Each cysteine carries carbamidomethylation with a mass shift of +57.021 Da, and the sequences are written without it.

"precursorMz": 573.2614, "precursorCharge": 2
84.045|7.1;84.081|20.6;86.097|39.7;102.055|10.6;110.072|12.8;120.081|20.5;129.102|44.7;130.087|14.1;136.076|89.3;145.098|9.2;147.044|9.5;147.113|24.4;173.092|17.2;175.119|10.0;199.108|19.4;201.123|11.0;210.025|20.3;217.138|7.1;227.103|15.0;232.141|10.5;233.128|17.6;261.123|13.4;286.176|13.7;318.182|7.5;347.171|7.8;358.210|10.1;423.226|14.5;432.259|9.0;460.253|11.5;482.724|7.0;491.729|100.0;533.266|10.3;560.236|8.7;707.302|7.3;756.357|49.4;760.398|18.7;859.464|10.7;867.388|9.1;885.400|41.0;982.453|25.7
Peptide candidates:
- YPEGFEFEK 0.99
Mods: none | Formula: C55H72N10O17 | Bond coverage: 5 of 8 | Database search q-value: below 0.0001 | Protein match: Putative dipeptidase SAV1751 (SAV1751, Q7A2R1) | Precursor neutral mass: 1144.508 Da
Peaks accounted for: 84.045 is immonium E-H2O, 84.081 is immonium K-NH3, 102.055 is immonium E, 120.081 is immonium F, 129.102 is y_1-H2O, 130.087 is y_1-NH3, 136.076 is immonium Y, 147.113 is y_1, 199.108 is int PE-CO, 227.103 is int PE, 233.128 is a_2, 261.123 is b_2, 423.226 is y_3, 482.724 is y_8-H2O^2, 491.729 is y_8^2, 560.236 is int PEGFE, 707.302 is int PEGFEF, 756.357 is y_6, 867.388 is y_7-H2O, 885.400 is y_7, 982.453 is y_8

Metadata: The biological material was derived from Staphylococcus aureus. Cytoplasmic protein extracts from cells grown 6 h, trypsin digestion, label-free spectral count nanoLC-MS/MS (TripleTOF 5600 or Q Exactive), in triplicate. Sample details: material: cytoplasmic proteins; method: label-free nanoLC-MS/MS. The protease used was trypsin.